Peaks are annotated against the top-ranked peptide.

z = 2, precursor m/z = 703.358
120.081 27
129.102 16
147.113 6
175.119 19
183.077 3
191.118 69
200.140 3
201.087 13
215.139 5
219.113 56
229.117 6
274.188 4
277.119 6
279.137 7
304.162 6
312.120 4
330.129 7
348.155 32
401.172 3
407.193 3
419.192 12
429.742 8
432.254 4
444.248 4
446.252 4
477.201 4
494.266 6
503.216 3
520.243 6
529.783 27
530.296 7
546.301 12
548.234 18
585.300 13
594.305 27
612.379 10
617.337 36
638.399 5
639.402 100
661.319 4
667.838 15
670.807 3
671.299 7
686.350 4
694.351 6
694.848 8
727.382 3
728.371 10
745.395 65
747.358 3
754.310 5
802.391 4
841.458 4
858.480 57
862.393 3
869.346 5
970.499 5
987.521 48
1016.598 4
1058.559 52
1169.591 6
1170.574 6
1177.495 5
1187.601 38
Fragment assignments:
immonium F 120.08
y1+ 175.12
int EA-H2O 183.08
a2+ 191.12
int EA 201.09
b2+ 219.11
int FE 277.12
y2+ 304.16
int EAE-H2O 312.12
int EAE 330.13
b3+ 348.16
b4+ 419.19
y7++ 429.74
y3+ 432.25
int FEAE 477.20
y8++ 494.27
a5+ 520.24
y9++ 529.78
y4+ 546.30
b5+ 548.23
y10-H2O++ 585.30
y10++ 594.31
y5+ 617.34
b6+ 661.32
y11++ 667.84
parent-H2O++ 694.35
parent-NH3++ 694.85
y6-H2O+ 727.38
y6-NH3+ 728.37
y6+ 745.40
y7-NH3+ 841.46
y7+ 858.48
y8-NH3+ 970.50
y8+ 987.52
y9+ 1058.56
y10-H2O+ 1169.59
y10-NH3+ 1170.57
y10+ 1187.60
Match: AFEAEIQANKER, very high, 99%
Modifications: none; Calculated mass: 1404.6997 Da; Intensity explained: 76%; Measured neutral mass: 1404.701 Da

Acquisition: Cleaved with trypsin. The peptide ions were fragmented by HCD.